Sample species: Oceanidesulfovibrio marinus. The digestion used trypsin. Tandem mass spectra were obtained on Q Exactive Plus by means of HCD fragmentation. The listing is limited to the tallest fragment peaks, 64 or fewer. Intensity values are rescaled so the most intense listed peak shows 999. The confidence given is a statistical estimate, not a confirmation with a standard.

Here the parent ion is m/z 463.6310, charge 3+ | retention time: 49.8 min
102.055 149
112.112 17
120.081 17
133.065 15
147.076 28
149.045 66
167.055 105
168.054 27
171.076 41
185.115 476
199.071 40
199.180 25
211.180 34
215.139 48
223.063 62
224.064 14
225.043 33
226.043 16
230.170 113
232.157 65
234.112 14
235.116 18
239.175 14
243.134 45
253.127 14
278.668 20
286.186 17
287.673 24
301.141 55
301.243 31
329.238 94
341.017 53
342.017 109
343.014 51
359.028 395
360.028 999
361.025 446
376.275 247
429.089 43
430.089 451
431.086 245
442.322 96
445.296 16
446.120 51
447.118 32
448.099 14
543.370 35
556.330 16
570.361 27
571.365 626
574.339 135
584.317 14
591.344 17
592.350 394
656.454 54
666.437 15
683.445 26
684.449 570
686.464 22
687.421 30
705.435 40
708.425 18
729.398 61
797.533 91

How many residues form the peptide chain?
The peptide is 8 residues long.

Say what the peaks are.
* 376.275 = y(1)
* 232.157 = y(2)^2+
* 592.350 = y(3)
* 705.435 = y(4)
* 329.238 = b(1)
* 442.322 = b(2)
* 571.365 = b(3)
* 684.449 = b(4)
* 797.533 = b(5)
* 445.296 = y(2)-H2O
* 574.339 = y(3)-H2O
* 287.673 = y(3)-H2O^2+
* 687.421 = y(4)-H2O
* 666.437 = b(4)-H2O
* 301.243 = a(1)
* 543.370 = a(3)
* 656.454 = a(4)
* 102.055 = E immonium
* 230.170 = tag ion

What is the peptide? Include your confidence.
1. [TMT6plex]-VIELLESK[TMT6plex] (99%)

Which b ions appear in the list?
b1, b2, b3, b4 and b5.

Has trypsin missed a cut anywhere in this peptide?
Zero.